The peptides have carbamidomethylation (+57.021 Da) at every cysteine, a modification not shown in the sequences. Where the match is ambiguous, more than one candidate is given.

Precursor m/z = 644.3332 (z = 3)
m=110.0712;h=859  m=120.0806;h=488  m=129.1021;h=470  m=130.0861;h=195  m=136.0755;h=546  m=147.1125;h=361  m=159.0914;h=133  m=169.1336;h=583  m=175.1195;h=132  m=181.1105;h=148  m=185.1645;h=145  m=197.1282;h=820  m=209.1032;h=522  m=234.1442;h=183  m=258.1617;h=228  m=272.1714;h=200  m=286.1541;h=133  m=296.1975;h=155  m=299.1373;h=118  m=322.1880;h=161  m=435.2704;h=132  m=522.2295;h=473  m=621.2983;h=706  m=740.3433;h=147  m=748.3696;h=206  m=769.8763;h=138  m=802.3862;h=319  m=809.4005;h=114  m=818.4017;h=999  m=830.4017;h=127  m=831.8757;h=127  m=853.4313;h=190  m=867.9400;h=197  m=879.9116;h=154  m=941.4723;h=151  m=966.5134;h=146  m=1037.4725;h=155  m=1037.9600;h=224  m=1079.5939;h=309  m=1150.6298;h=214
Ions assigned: 147.11 -> y1, 769.88 -> y14++, 818.40 -> y15++, 867.94 -> y16++, 197.13 -> b2, 296.20 -> b3, 129.10 -> y1-H2O, 130.09 -> y1-NH3, 209.10 -> y4-NH3++, 809.40 -> y15-H2O++, 169.13 -> a2, 120.08 -> immonium F
Interpretation: PVVPTAEFQDRISGASEK (60%)
Observed mass: 1929.978 Da

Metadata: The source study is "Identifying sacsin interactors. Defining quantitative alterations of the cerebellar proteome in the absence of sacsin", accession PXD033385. The study covers Homo sapiens and Mus musculus. Conditions of this sample: strain: C57BL/6; material: cerebellum; genotype: wild type; extract: whole tissue lysate (8 M urea); method: Orbitrap Exploris 480. The digest was prepared with trypsin. Fragmentation: HCD.